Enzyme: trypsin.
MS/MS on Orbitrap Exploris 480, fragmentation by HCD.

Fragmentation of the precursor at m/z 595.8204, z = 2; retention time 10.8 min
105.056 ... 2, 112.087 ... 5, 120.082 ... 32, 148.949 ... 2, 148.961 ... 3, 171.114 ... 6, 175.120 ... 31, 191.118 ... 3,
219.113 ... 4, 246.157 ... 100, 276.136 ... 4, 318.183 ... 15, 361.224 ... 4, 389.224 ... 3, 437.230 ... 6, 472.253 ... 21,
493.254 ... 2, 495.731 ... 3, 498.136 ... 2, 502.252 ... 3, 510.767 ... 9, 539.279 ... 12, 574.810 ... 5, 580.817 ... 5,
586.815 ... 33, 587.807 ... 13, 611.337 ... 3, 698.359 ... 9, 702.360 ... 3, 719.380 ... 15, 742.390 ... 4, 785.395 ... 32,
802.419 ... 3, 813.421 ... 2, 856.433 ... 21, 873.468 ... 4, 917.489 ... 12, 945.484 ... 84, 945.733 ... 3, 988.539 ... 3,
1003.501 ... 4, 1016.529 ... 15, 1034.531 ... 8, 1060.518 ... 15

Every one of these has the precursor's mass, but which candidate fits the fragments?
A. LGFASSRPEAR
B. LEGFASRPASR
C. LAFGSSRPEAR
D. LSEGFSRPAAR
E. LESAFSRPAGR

Answer: A
Matched b and y fragment ions: 14 for A, 3 for B, 9 for C, 5 for D and 3 for E.

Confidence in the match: high
Fragment annotation:
  112.09 immonium R-NH3
  120.08 immonium F
  171.11 b2
  175.12 y1
  191.12 FA-CO internal
  219.11 FA internal
  246.16 y2
  276.14 GFA internal
  318.18 b3
  361.22 a4
  389.22 b4
  437.23 y8 2+
  472.25 y4
  502.25 y9-NH3 2+
  510.77 y9 2+
  539.28 y10 2+
  586.82 parent-H2O 2+
  611.34 y5-NH3
  698.36 y6-NH3
  702.36 b7-NH3
  719.38 b7
  785.40 y7-NH3
  802.42 y7
  856.43 y8-NH3
  873.47 y8
  917.49 a9
  945.48 b9
  1003.50 y9-NH3
  1016.53 b10
  1060.52 y10-NH3